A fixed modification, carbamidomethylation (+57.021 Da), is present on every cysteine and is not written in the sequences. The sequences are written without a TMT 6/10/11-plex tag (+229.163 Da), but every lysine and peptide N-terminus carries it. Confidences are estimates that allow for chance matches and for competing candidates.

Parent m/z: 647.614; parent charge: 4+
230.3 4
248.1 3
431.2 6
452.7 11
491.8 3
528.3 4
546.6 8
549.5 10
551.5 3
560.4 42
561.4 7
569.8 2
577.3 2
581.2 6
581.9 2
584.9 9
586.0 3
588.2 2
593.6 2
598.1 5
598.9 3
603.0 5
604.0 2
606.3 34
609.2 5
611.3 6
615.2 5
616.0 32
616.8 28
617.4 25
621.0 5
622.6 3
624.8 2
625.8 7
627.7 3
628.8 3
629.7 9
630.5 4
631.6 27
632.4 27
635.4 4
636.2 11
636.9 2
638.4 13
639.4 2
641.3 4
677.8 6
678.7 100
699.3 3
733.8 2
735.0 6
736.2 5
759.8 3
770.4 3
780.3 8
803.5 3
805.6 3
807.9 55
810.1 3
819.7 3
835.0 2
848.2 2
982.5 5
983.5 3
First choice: M(ox)LNTNYHLPPSPKPM(ox)K
Reliability: very strong, 99%
Could also be: none in contention
Elemental formula: C108[13C]12H194N25[15N]3O30S2
Intensity explained: 29%
Backbone bonds with an ion: 4 of 15
Protein match: ATP synthase F(0) complex subunit 8 (MT-ATP8, P03928)
Protein positions: 28-43
Protein's organism: Homo sapiens
Assignments:
230.3 4 ?
248.1 3 ?
431.2 6 ?
452.7 11 y8+++
491.8 3 ?
528.3 4 ?
546.6 8 ?
549.5 10 ?
551.5 3 ?
560.4 42 b7++
561.4 7 ?
569.8 2 ?
577.3 2 ?
581.2 6 ?
581.9 2 ?
584.9 9 ?
586.0 3 ?
588.2 2 ?
593.6 2 ?
598.1 5 ?
598.9 3 ?
603.0 5 ?
604.0 2 ?
606.3 34 ?
609.2 5 ?
611.3 6 ?
615.2 5 ?
616.0 32 ?
616.8 28 ?
617.4 25 ?
621.0 5 ?
622.6 3 ?
624.8 2 ?
625.8 7 ?
627.7 3 ?
628.8 3 ?
629.7 9 y7++
630.5 4 ?
631.6 27 ?
632.4 27 ?
635.4 4 ?
636.2 11 ?
636.9 2 ?
638.4 13 ?
639.4 2 ?
641.3 4 ?
677.8 6 ?
678.7 100 y8++
699.3 3 ?
733.8 2 ?
735.0 6 y9++
736.2 5 ?
759.8 3 ?
770.4 3 ?
780.3 8 ?
803.5 3 y10++
805.6 3 ?
807.9 55 ?
810.1 3 ?
819.7 3 ?
835.0 2 ?
848.2 2 ?
982.5 5 b6
983.5 3 b6 13C

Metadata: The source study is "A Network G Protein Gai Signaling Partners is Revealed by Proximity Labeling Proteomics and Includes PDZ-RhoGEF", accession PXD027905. Material from Homo sapiens was analysed. For digestion, trypsin was used. Tandem mass spectra were obtained on Orbitrap Fusion by means of CID fragmentation. Fragment m/z values are accurate only to about 0.5.